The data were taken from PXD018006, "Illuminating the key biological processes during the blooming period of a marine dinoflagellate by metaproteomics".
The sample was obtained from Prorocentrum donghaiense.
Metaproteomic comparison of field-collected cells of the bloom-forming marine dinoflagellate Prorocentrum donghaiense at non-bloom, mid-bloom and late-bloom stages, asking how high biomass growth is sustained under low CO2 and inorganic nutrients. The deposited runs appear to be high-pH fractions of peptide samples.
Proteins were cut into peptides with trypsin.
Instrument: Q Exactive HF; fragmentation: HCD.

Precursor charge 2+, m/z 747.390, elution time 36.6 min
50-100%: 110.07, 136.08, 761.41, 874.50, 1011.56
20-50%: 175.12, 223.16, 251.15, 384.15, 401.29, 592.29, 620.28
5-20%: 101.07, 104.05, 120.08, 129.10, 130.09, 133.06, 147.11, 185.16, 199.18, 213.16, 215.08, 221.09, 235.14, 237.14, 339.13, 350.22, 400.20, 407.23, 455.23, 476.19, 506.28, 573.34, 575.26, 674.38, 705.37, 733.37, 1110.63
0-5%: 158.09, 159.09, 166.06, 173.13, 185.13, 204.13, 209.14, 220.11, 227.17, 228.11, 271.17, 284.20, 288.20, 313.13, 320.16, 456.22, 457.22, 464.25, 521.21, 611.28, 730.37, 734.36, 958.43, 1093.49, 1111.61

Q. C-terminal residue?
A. It is arginine (R).

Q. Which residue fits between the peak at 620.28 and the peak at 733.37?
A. The peaks are 113.09 apart, matching leucine or isoleucine (L/I) with residue mass 113.08.

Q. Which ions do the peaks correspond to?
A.
m/z 110.07: Imm-H
m/z 136.08: Imm-Y
m/z 158.09: y1-17
m/z 175.12: y1
m/z 199.18: IL-28 internal
m/z 209.14: VH-28 internal
m/z 221.09: b2
m/z 223.16: HI-28 internal
m/z 227.17: IL internal
m/z 237.14: VH internal
m/z 251.15: HI internal
m/z 271.17: y2-17
m/z 288.20: y2
m/z 320.16: GYV internal
m/z 350.22: VHI internal
m/z 384.15: b3
m/z 400.20: YVH internal
m/z 401.29: y3
m/z 457.22: GYVH internal
m/z 506.28: y9^2+
m/z 573.34: y5
m/z 592.29: a5
m/z 620.28: b5
m/z 674.38: y6
m/z 705.37: a6
m/z 733.37: b6
m/z 761.41: y7
m/z 874.50: y8
m/z 1011.56: y9
m/z 1093.49: b10
m/z 1110.63: y10

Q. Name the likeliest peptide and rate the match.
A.
#1 YGYVHISTGDILR (99%)

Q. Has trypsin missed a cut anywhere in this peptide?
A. None.

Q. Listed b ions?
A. b2, b3, b5, b6 and b10.

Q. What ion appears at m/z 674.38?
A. Peak at m/z 674.38, assigned y6: the last 6 residues (TGDILR), charge 1+.

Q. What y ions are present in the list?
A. y1, y2, y3, y5, y6, y7, y8, y9 and y10.